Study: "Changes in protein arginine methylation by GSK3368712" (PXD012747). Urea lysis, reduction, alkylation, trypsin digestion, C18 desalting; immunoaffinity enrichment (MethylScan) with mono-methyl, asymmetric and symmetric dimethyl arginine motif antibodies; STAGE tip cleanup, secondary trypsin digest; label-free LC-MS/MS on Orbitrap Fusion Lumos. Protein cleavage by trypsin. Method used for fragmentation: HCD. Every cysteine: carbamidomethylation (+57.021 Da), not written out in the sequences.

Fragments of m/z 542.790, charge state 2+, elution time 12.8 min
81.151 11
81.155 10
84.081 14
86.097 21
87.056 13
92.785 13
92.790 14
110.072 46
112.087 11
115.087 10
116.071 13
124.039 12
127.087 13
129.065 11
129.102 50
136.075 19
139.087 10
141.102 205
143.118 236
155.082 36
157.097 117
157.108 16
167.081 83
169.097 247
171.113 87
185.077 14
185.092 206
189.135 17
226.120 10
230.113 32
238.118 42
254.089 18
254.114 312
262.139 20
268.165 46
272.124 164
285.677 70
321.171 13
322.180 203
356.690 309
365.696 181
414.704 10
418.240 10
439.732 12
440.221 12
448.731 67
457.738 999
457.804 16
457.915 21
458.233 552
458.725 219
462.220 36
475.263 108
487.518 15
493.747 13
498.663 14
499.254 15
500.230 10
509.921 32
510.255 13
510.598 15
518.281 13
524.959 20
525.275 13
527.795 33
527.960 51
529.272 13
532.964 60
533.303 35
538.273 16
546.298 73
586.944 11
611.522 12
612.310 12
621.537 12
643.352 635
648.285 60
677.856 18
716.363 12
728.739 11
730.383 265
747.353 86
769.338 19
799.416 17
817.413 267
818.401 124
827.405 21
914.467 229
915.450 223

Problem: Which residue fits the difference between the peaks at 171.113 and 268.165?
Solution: A difference of 97.052 is observed; it matches proline (P), residue mass 97.053.

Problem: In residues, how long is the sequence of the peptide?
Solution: 12 residues.

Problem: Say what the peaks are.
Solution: 129.065: int(AG), 141.102: int(PA-CO), 143.118: a2+, 157.097: int(PS-CO), 167.081: int(PS-H2O), 169.097: int(PA), 171.113: b2+, 185.092: int(PS), 189.135: y1+, 226.120: int(PAG), 230.113: int(SAA), 254.114: int(PSS-H2O), 268.165: b3+, 272.124: int(PSS), 322.180: y7++, 356.690: y8-H2O++, 365.696: y8++, 418.240: y4+, 448.731: y10-H2O++, 457.738: y10++, 458.233: y5-NH3+, 475.263: y5+, 529.272: y6-NH3+, 546.298: y6+, 643.352: y7+, 730.383: y8+, 817.413: y9+, 914.467: y10+

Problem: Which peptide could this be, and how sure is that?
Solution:
1. AVPSSPAGSAAR(me) [99%]